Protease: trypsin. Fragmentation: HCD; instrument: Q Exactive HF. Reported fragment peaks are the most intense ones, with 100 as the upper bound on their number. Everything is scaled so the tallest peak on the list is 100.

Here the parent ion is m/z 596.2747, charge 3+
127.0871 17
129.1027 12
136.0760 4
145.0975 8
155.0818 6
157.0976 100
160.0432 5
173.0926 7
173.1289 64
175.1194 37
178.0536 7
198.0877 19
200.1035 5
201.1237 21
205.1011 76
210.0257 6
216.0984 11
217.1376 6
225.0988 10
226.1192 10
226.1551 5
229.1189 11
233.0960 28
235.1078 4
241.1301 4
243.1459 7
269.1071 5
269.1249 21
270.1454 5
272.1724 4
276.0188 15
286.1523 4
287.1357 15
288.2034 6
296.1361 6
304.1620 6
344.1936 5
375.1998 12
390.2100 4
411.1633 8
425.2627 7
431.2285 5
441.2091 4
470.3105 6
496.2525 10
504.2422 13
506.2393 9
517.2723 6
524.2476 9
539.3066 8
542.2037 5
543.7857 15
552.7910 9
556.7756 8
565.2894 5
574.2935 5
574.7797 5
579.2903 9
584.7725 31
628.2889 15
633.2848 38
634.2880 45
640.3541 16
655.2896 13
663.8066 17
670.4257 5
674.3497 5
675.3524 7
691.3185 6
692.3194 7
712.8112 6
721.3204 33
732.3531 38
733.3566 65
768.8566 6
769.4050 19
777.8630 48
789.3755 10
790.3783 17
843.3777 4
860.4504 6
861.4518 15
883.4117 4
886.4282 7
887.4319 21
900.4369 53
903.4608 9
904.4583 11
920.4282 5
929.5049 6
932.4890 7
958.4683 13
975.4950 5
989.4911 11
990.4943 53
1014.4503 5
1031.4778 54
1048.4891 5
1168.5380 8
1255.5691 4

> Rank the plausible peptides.
TMLDASHMMETNHIR
Certainty: almost certain

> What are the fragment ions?
* 175.1194 = y1
* 205.1011 = a2
* 233.0960 = b2
* 288.2034 = y2
* 296.1361 = int(ASH)
* 411.1633 = int(DASH)
* 425.2627 = y3
* 539.3066 = y4
* 584.7725 = y9^2
* 628.2889 = y10^2
* 640.3541 = y5
* 655.2896 = y11-NH3^2
* 663.8066 = y11^2
* 712.8112 = y12-NH3^2
* 721.3204 = y12^2
* 768.8566 = y13-H2O^2
* 777.8630 = y13^2
* 843.3777 = y14^2
* 883.4117 = y7-NH3
* 900.4369 = y7
* 1014.4503 = y8-NH3
* 1031.4778 = y8
* 1168.5380 = y9
* 1255.5691 = y10

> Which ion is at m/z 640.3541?
The signal at m/z 640.3541 corresponds to y5, namely the last 5 residues (TNHIR), charge 1+.

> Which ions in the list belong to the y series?
y1, y2, y3, y4, y5, y7, y8, y9, y10, y11, y12, y13 and y14.

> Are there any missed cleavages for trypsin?
Missed sites: 0.